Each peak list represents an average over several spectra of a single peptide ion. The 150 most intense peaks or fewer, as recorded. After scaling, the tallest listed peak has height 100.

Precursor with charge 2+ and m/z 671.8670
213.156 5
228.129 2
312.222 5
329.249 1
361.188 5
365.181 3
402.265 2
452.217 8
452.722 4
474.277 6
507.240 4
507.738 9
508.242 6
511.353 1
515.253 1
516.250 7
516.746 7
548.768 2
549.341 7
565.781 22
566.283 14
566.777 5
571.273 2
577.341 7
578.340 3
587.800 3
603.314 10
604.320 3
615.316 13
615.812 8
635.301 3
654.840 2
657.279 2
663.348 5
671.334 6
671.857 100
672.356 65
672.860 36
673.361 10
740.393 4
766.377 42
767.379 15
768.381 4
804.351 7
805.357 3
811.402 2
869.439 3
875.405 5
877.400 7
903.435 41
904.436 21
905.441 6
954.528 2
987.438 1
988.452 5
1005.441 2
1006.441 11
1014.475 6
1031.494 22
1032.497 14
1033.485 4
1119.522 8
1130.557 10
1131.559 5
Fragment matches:
  213.156 b2+
  228.129 internal VQ
  312.222 b3+
  361.188 y2+
  452.217 y6++
  452.722 y6++ M+1
  474.277 y3+
  507.240 y7-H2O++
  507.738 y7-NH3++
  508.242 y7-NH3++ M+1
  516.250 y7++
  516.746 y7++ M+1
  549.341 a5+
  565.781 y8++
  566.283 y8++ M+1
  566.777 y8++ M+2
  577.341 b5+
  578.340 b5+ M+1
  603.314 y4+
  604.320 y4+ M+1
  615.316 y9++
  615.812 y9++ M+1
  663.348 precursor-NH3++
  671.857 precursor++
  672.356 precursor++ M+1
  672.860 precursor++ M+2
  673.361 precursor++ M+3
  740.393 b6+
  766.377 y5+
  767.379 y5+ M+1
  768.381 y5+ M+2
  869.439 b7+
  903.435 y6+
  904.436 y6+ M+1
  905.441 y6+ M+2
  1014.475 y7-NH3+
  1031.494 y7+
  1032.497 y7+ M+1
  1033.485 y7+ M+2
  1130.557 y8+
  1131.559 y8+ M+1
Leading candidate: LVVQHYEIWR - firm
Mods: none
Stretches of unproven order: W9-R10

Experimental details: organism=Zea mays. Tandem mass spectra were obtained by CID.